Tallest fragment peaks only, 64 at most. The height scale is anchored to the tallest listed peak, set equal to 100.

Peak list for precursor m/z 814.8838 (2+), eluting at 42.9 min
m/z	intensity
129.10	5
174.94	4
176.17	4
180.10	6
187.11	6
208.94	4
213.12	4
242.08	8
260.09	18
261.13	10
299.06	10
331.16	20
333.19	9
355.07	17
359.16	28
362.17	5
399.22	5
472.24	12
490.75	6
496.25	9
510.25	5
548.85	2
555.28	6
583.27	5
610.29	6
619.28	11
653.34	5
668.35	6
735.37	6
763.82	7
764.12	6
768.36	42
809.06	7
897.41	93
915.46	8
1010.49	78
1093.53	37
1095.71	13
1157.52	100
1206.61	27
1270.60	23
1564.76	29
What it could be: {"GSDVIM[Oxidation]IESANYGRT": "near certain"}
Chemical formula: C67H109N19O26S | Explained intensity: 70% | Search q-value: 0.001 | Protein match: Adhesion G protein-coupled receptor L2 (ADGRL2, O95490) | Organism: Homo sapiens
Peaks accounted for:
129.10	5	none
174.94	4	none
176.17	4	none
180.10	6	none
187.11	6	none
208.94	4	none
213.12	4	none
242.08	8	b3-H2O
260.09	18	b3
261.13	10	internal IM[Oxidation]
299.06	10	none
331.16	20	a4
333.19	9	y3
355.07	17	none
359.16	28	b4
362.17	5	none
399.22	5	none
472.24	12	b5
490.75	6	none
496.25	9	y4
510.25	5	none
548.85	2	none
555.28	6	b6-CH4SO
583.27	5	none
610.29	6	y5
619.28	11	b6
653.34	5	none
668.35	6	none
735.37	6	none
763.82	7	none
764.12	6	none
768.36	42	y7
809.06	7	none
897.41	93	y8
915.46	8	none
1010.49	78	y9
1093.53	37	none
1095.71	13	none
1157.52	100	y10
1206.61	27	y11-CH4SO
1270.60	23	y11
1564.76	29	none

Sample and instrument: Sample source (organism): Homo sapiens. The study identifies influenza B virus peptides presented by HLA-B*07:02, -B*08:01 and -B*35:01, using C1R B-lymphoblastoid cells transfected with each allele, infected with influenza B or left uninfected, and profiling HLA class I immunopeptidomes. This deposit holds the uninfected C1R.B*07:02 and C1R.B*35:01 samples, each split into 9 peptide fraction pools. Conditions of this sample: strain: C1R.B*07:02; material: B-lymphoblastoid cells; genotype: transfected with HLA-B*07:02; treatment: uninfected; extract: HLA class I peptides immunopurified with W6/32 antibody; fraction: pool 7. The peptides were not produced by a protease digestion step. Instrument = Q Exactive.